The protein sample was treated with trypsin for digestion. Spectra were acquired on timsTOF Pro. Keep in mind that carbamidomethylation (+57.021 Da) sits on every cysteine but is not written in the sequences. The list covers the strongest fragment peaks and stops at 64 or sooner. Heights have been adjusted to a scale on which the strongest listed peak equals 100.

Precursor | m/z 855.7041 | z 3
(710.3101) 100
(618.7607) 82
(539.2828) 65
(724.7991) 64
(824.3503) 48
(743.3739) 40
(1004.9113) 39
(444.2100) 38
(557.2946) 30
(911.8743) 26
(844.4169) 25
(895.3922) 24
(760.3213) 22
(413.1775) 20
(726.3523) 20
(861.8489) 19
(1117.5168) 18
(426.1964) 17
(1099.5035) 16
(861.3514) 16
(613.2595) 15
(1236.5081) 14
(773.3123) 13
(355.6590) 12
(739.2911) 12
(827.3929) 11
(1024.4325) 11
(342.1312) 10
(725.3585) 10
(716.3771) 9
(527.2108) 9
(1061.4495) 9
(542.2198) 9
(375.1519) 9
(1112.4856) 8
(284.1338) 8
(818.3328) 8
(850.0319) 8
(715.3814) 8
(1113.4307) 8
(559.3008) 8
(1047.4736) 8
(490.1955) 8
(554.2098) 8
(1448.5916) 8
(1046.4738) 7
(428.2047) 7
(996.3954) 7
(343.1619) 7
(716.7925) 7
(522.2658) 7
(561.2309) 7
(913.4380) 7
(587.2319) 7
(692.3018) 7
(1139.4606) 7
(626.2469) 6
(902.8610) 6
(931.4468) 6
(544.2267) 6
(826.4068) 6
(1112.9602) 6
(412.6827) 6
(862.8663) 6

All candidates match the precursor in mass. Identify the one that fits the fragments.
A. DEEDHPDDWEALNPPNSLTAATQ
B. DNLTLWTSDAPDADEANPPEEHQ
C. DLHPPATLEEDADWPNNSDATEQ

Answer: B
Matched fragment ions of the b and y series: 0 for A, 20 for B and 0 for C.

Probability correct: 0.99
Fragment ions: 284.1338 is y(2), 343.1619 is b(3), 375.1519 is internal TSDA, 413.1775 is y(3), 426.1964 is b(4)-18, 444.2100 is b(4), 490.1955 is internal WTSD, 539.2828 is b(5)-18, 542.2198 is y(4), 557.2946 is b(5), 618.7607 is y(11)^2+, 715.3814 is a(6), 724.7991 is y(13)^2+, 725.3585 is b(6)-18, 726.3523 is b(6)-17, 743.3739 is b(6), 760.3213 is y(14)^2+, 826.4068 is b(7)-18, 827.3929 is b(7)-17, 844.4169 is b(7), 850.0319 is p-17^3+, 861.3514 is y(16)^2+, 861.8489 is y(16)^2+ isotope, 902.8610 is y(17)-18^2+, 911.8743 is y(17)^2+, 913.4380 is b(8)-18, 931.4468 is b(8), 996.3954 is y(18)-17^2+, 1004.9113 is y(18)^2+, 1046.4738 is b(9), 1047.4736 is b(9) isotope, 1061.4495 is y(19)^2+, 1099.5035 is b(10)-18, 1117.5168 is b(10), 1236.5081 is y(11), 1448.5916 is y(13)